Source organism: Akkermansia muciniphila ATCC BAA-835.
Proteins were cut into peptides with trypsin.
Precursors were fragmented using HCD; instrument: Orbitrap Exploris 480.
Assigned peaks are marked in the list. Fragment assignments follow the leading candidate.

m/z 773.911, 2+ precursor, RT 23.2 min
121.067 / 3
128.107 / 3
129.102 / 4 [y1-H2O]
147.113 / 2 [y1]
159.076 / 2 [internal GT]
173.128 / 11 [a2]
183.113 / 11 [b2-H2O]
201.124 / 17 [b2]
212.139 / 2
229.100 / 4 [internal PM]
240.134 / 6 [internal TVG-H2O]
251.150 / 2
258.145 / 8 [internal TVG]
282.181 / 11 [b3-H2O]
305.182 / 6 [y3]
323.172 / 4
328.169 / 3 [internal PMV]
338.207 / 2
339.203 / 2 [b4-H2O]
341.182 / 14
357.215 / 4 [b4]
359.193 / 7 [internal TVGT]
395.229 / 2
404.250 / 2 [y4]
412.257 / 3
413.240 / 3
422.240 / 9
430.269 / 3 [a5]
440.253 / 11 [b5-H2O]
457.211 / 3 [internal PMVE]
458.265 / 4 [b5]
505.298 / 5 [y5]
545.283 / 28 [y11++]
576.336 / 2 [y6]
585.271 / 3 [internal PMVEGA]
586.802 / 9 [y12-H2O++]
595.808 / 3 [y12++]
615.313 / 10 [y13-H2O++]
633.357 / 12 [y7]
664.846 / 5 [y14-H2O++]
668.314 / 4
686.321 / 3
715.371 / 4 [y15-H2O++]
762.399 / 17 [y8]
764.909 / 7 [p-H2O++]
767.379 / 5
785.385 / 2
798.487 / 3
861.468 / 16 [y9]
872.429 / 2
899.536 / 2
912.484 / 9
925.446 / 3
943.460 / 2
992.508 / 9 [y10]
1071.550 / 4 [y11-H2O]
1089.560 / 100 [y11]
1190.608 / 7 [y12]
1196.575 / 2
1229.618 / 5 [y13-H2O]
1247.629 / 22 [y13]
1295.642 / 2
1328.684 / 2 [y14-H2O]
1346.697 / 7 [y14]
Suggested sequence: VTVGTPMVEGATVSAK, probability 99%
Molecular formula: C66H115N17O23S | Calculated mass: 1545.8072 Da | Matched intensity: 83% | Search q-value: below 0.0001 | Measured neutral mass: 1545.807 Da | Residues whose order the peaks leave open: V1-T2, S14-A15